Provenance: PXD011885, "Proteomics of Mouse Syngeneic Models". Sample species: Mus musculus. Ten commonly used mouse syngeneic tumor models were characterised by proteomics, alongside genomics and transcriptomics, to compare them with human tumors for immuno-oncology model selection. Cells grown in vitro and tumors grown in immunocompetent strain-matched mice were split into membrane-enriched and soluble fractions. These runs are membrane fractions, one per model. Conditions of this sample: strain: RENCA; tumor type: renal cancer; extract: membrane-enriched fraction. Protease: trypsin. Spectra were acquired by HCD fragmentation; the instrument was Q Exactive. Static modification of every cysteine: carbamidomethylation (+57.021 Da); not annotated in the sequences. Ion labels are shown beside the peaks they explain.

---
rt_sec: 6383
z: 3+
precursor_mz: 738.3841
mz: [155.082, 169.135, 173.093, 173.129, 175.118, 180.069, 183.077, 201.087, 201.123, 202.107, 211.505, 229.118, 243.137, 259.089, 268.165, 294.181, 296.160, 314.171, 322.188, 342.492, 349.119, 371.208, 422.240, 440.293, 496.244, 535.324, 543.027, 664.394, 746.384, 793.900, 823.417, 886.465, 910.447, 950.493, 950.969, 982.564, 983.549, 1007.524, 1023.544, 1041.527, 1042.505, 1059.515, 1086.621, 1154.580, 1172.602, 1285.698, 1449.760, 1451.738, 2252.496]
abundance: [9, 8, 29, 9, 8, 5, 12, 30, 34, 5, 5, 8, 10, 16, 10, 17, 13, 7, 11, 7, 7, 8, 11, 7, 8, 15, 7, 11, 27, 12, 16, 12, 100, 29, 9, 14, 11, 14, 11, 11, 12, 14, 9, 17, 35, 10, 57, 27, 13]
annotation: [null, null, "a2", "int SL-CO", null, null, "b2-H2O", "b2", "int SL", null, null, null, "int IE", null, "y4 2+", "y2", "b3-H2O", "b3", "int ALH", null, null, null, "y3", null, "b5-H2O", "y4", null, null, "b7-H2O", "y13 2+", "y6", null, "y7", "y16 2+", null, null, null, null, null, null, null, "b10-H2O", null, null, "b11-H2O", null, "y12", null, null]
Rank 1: EAIEALHPESLISCQLQFK
Est. probability: 0.99
Runners-up: nothing close
Calculated mass: 2212.1198 Da | Precursor error: +4.8 ppm | Intensity explained: 64% | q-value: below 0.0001 | Protein match: Nuclear pore membrane glycoprotein 210 (Nup210, Q9QY81) | Protein positions: 1598-1616 | Species: Mus musculus | Neutral mass: 2212.130 Da | Order taken from the database: E1-A2, E4-L6, P8-I12, C14-Q15, F18-K19